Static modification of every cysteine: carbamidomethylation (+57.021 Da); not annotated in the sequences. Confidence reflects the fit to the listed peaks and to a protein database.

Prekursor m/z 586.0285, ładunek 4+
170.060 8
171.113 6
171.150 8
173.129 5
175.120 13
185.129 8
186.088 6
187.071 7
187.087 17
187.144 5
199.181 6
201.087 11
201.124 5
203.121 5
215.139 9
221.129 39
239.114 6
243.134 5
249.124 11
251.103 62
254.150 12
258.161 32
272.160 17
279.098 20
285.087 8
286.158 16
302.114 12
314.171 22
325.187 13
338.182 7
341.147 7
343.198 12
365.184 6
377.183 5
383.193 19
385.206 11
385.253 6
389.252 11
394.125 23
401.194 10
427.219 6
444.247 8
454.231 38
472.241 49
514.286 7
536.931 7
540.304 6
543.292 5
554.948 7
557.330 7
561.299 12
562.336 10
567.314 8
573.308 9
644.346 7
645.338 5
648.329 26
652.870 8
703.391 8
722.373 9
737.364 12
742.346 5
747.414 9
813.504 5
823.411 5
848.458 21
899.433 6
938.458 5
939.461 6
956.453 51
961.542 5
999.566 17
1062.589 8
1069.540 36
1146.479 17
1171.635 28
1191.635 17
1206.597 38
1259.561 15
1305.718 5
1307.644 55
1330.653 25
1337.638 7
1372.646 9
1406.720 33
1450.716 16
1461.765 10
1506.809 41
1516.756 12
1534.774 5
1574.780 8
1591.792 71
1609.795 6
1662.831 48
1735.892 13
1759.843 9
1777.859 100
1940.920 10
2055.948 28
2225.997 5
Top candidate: VWDYDAGQVTHLGGGHSGDITR
Conf.: high
Chemical formula: C101H149N31O34; Monoisotopic mass: 2340.0883 Da; Mass error: -1.5 ppm; Explained intensity: 51%; Backbone bonds with an ion: 16 of 21; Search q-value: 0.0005; Organism: Nematostella vectensis; Measured neutral mass: 2340.085 Da
Peak annotations:
ion	m/z
internal LG	171.113
internal VT-CO	173.129
y1	175.120
internal GQ	186.088
internal DA	187.071
internal IT-CO	187.144
internal VT	201.124
internal IT	215.139
internal TH	239.114
internal DY-CO	251.103
a2	258.161
internal DY	279.098
b2	286.158
internal WD	302.114
internal VTH	338.182
y3	389.252
internal DYD	394.125
y5-H2O	543.292
y17+++	554.948
y5	561.299
y6	648.329
y17-NH3++	823.411
y9	899.433
y10	956.453
y11	1069.540
y12	1206.597
y13	1307.644
y14	1406.720
y15-H2O	1516.756
y15	1534.774
y16-NH3	1574.780
y16	1591.792
y17	1662.831
y18-H2O	1759.843
y18	1777.859
y19	1940.920
y20	2055.948

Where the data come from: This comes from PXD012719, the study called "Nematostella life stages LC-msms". Sample origin: Nematostella vectensis. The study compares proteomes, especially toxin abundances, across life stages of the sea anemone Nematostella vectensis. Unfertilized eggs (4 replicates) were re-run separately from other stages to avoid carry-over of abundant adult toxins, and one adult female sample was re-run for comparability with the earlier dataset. Proteins were proteolysed with trypsin. Spectra were acquired on Q Exactive. Where isotope peaks gave a fragment's charge, it was converted to its singly charged m/z.